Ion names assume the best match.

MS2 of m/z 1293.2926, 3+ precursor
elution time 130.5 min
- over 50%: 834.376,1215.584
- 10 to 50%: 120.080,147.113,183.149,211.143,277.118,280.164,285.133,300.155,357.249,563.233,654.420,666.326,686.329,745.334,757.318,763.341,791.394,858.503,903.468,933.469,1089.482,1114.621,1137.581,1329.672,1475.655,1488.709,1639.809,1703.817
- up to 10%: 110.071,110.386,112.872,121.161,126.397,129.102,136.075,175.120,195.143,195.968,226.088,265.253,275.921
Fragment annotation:
147.113: y1 +K
357.249: y3 +PL
654.420: y6 +PSI
858.503: y8 +GF
1114.621: y12
285.133: b2 +HF
563.233: b4 +YD
763.341: b6 +SI
834.376: b7 +A
1475.655: b12
129.102: y1-H2O
745.334: b6-H2O
183.149: int PI-CO
211.143: int PI
757.318: int PSFYFD
110.071: Imm-H
120.080: Imm-F
136.075: Imm-Y
Top hit: HFYDSIAPSFYFDFNQPISIC[Carbamidomethyl]DVGAGAGFPSIPLK
Posterior probability: 65%
Next best: HFYDSIAPSFYFDFNQPLSLC[Carbamidomethyl]DVGAGAGFPSIPLK (25%)
These differ only by I and L, which have the same mass.
Observed mass: 3876.856 Da

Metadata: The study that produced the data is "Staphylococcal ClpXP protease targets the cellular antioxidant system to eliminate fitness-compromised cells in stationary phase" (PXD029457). The analysed material came from Staphylococcus aureus. 100 µg protein reduced (DTT), alkylated (iodoacetamide), trypsin digested, C18 cleaned; 500 ng on 50 cm PepMap C18 nanoLC, 155 min gradient; Orbitrap Fusion Lumos DDA, HCD, MS1 120k, MS2 30k. Proteins were digested with trypsin. Spectra were acquired on Orbitrap Fusion Lumos.